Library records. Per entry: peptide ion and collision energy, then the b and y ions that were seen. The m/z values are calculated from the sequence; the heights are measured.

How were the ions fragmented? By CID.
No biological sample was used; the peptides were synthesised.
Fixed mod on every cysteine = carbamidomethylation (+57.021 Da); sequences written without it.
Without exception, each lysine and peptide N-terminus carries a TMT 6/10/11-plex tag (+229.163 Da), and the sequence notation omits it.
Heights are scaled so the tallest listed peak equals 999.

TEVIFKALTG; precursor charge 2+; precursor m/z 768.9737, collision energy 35
331.218 50 b1
460.260 210 b2
559.329 180 b3
588.873 490 b6^2
624.392 789 b7^2
672.413 200 b4
680.934 999 b8^2
718.466 120 y5
731.458 490 b9^2
819.481 90 b5
865.534 200 y6
978.619 180 y7
1077.687 150 y8
1206.729 90 y9

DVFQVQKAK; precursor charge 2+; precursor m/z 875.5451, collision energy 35
345.197 170 b1
376.276 200 y1
444.266 130 b2
447.313 120 y2
466.818 40 y4^2
516.352 30 y5^2
580.382 120 y6^2
591.334 150 b3
652.392 130 b7^2
653.916 50 y7^2
687.911 180 b8^2
703.450 999 y8^2
719.393 320 b4
804.571 220 y3
818.461 240 b5
932.629 280 y4
946.520 100 b6
1031.698 250 y5
1159.756 170 y6
1303.777 150 b7
1306.825 200 y7
1374.815 170 b8
1405.893 90 y8

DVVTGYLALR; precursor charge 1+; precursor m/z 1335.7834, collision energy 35
444.266 30 b2
543.334 40 b3
644.382 30 b4
692.409 20 y6
701.403 50 b5
793.457 10 y7
864.466 160 b6
892.525 20 y8
977.551 190 b7
991.594 999 y9
1048.588 300 b8
1161.672 180 b9

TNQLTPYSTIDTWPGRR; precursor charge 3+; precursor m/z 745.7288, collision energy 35
243.151 153 y4^2
331.218 47 b1
336.190 47 y5^2
386.714 999 y6^2
388.242 59 y3
444.228 59 y7^2
445.261 71 b2
485.294 341 y4
500.770 35 y8^2
551.294 35 y9^2
573.319 259 b3
594.810 59 y10^2
671.374 59 y5
676.341 59 y11^2
686.403 341 b4
724.868 717 y12^2
772.421 200 y6
775.392 176 y13^2
787.451 787 b5
831.934 71 y14^2
884.504 24 b6
887.448 165 y7
895.963 71 y15^2
952.983 270 y16^2
1000.532 47 y8
1031.034 423 b16^2
1047.567 129 b7
1101.580 24 y9
1134.599 47 b8
1188.612 35 y10
1235.647 24 b9
1348.731 24 b10
1448.728 24 y12
1463.758 400 b11
1564.806 35 b12
1750.885 12 b13

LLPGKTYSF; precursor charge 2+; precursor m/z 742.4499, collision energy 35
343.254 390 b1
456.338 430 b2
484.339 80 b5^2
514.784 60 y7^2
534.863 100 b6^2
571.326 40 y8^2
610.413 20 b4
616.394 230 b7^2
659.910 240 b8^2
874.487 20 y5
931.509 50 y6
1028.561 999 y7
1141.646 250 y8

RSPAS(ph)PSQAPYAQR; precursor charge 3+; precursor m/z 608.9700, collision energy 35
175.119 40 y1
193.639 20 b1^2
237.155 20 b2^2
269.143 30 y4^2
285.682 40 b3^2
303.178 20 y2
317.669 60 y5^2
321.200 80 b4^2
353.188 20 y6^2
374.215 40 y3
386.271 30 b1
404.699 50 b5^2
417.217 30 y7^2
453.226 40 b6^2
460.733 50 y8^2
473.303 140 b2
496.742 80 b7^2
509.259 290 y9^2
537.278 120 y4
560.771 320 b8^2
570.356 999 b3
592.758 330 y10^2
596.290 220 b9^2
628.277 60 y11^2
634.331 360 y5
641.393 50 b4
676.803 60 y12^2
705.368 210 y6
720.319 50 y13^2
726.348 80 b11^2
761.866 40 b12^2
808.392 60 b5
825.896 100 b13^2
833.426 180 y7
920.458 30 y8
1017.511 350 y9

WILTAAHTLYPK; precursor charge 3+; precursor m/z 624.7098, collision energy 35
376.276 160 y1
416.250 20 b1
473.328 999 y2
494.295 70 y6^2
511.803 200 b7^2
529.813 270 y7^2
562.327 490 b8^2
615.856 30 y9^2
636.392 360 y3
642.418 20 b3
728.940 10 y11^2
743.465 20 b4
748.927 40 b11^2
749.476 230 y4
814.502 50 b5
850.524 160 y5
885.540 220 b6
1022.598 10 b7
1058.620 10 y7

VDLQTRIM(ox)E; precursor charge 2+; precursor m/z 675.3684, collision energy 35
444.266 999 b2
471.782 200 b6^2
601.842 400 b8^2
906.471 799 y7
1021.498 200 y8

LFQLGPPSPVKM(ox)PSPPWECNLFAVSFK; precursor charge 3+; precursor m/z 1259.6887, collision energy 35
376.276 111 y1
490.323 111 b2
523.344 55 y2
610.376 222 y3
618.381 278 b3
709.445 111 y4
731.465 278 b4
780.482 166 y5
788.487 389 b5
812.005 278 b11^2
815.418 55 y11^2
885.540 333 b6
912.471 444 y13^2
927.550 166 y6
934.049 111 b13^2
955.987 111 y14^2
977.565 444 b14^2
982.592 111 b7
1004.514 166 y15^2
1040.634 166 y7
1069.624 278 b8
1078.031 166 y16^2
1154.677 222 y8
1166.677 166 b9
1167.658 166 b17^2
1232.179 999 b18^2
1314.708 166 y9
1354.721 389 y19^2
1369.216 111 b20^2
1398.237 55 y20^2
1425.758 55 b21^2
1443.750 111 y10
1446.763 166 y21^2
1495.290 777 y22^2
1499.292 278 b22^2
1523.800 721 y23^2
1534.811 222 b23^2
1580.342 222 y24^2
1584.345 278 b24^2
1623.003 55 b11
1627.861 55 b25^2
1629.830 55 y11
1644.372 55 y25^2
1701.395 166 b26^2
1717.906 222 y26^2
1726.882 166 y12
1770.039 166 b12
1823.935 444 y13
1954.124 166 b14

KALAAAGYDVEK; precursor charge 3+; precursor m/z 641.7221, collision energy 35
329.736 10 b2^2
376.276 250 y1
421.797 260 b4^2
441.742 10 y5^2
457.315 490 b5^2
492.834 490 b6^2
505.318 370 y2
521.345 519 b7^2
541.290 10 y8^2
576.809 10 y9^2
587.428 10 b1
602.876 450 b8^2
604.387 629 y3
633.351 40 y10^2
660.390 999 b9^2
709.924 320 b10^2
719.414 380 y4
774.445 180 b11^2
842.586 30 b4
882.477 300 y5
913.624 60 b5
939.498 250 y6
984.661 50 b6
1010.536 120 y7
1041.682 50 b7
1081.573 40 y8
1204.745 20 b8
1319.772 20 b9